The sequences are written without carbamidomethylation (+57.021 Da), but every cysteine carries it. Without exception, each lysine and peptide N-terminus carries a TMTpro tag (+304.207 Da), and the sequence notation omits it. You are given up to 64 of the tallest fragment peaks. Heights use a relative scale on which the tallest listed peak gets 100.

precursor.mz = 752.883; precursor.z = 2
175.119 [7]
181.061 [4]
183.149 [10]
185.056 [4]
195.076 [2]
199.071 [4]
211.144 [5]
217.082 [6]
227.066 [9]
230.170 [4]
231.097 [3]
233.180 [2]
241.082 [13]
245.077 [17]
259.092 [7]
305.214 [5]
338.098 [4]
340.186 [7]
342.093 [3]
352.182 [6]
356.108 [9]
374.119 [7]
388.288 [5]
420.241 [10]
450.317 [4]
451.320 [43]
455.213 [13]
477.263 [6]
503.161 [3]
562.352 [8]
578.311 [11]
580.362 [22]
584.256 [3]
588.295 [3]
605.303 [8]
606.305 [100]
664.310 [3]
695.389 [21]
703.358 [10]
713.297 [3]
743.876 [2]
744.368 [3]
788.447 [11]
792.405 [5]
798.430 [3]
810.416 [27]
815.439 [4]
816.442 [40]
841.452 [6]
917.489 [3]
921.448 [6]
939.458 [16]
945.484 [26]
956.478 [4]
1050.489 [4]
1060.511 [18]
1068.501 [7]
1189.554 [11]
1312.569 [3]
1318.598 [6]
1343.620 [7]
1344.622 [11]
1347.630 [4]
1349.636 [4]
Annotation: 175.12 (y1 +R); 841.45 (y7); 956.48 (y8 +D); 664.31 (b3 +EDD); 939.46 (y8-NH3); 743.88 (parent-H2O 2+); 744.37 (parent-NH3 2+); 305.21 (tag ion)
Shortlist:
* EDDLSELSHR [90%]
Theoretical neutral mass: 1503.7490 Da
Backbone bonds with an ion: 3 of 9
Protein: Protein diaphanous homolog 2 (Diaph2, O70566)
Position in protein: 384-393
Neutral mass: 1503.751 Da
Stretches of unproven order: E1-D2, L4-H9

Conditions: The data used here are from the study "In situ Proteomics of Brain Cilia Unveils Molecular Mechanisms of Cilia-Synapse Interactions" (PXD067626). The sample analysed here came from Mus musculus. Proteolysis was carried out with trypsin. Ions fragmented via HCD.